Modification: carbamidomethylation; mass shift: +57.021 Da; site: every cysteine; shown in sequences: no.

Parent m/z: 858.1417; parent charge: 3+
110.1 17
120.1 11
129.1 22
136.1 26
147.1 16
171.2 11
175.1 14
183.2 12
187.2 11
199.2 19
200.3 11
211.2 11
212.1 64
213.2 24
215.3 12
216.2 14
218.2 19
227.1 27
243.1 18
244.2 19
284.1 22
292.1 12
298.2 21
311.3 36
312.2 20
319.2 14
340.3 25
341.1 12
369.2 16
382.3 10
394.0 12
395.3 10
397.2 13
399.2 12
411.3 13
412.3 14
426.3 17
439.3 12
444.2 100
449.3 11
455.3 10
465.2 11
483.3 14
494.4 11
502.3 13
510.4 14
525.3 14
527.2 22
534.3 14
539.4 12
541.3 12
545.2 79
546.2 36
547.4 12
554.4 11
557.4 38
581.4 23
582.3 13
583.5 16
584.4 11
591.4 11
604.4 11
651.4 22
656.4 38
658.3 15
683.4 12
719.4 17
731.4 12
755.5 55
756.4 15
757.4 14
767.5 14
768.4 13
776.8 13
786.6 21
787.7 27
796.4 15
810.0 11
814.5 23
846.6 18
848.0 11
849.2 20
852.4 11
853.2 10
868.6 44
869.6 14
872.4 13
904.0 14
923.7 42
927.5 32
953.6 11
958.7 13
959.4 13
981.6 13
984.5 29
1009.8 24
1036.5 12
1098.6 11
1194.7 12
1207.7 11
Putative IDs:
  LGQSQHYLGPLNGPELLVVLPEAK | almost certain, 99%
Modified residues: none | Chemical formula: C118H190N30O34 | Calculated mass: 2571.4061 Da | Mass error: -1.1 ppm | Bonds covered: 14 of 23 | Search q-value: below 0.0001 | Neutral mass: 2571.403 Da | Stretches of unproven order: L1-H6, Y7-L8, N12-G13, P14-E15, P21-E22
Fragment annotation:
| m/z | ion |
|---|---|
| 444.2 | y4 |
| 755.5 | y7 |
| 868.6 | y8 |
| 557.4 | y5 |
| 656.4 | y6 |
| 927.5 | b8 |
| 984.5 | b9 |
| 136.1 | imm(Y) |
| 814.5 | b7 or y16-H2O^2+ |
| 129.1 | y1-H2O |
| 651.4 | b6 |
| 218.2 | y2 |
| 110.1 | imm(H) |
| 426.3 | y4-H2O |
| 147.1 | y1 |
| 796.4 | b15^2+ or b7-H2O |
| 756.4 | y7 isotope |
| 869.6 | y8 isotope |
| 981.6 | y9 |
| 1194.7 | b11 |
| 539.4 | y5-H2O |
| 683.4 | b13^2+ |
| 541.3 | b10^2+ |
| 1207.7 | y11 |

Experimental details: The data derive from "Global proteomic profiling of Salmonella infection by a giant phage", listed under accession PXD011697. Sample conditions: organism: Salmonella enterica serovar Typhimurium; material: cells; medium: M9CA medium with glucose. Digestion: trypsin. The data come from Orbitrap Fusion Lumos. The fragment scans are low resolution (about ±0.5 m/z).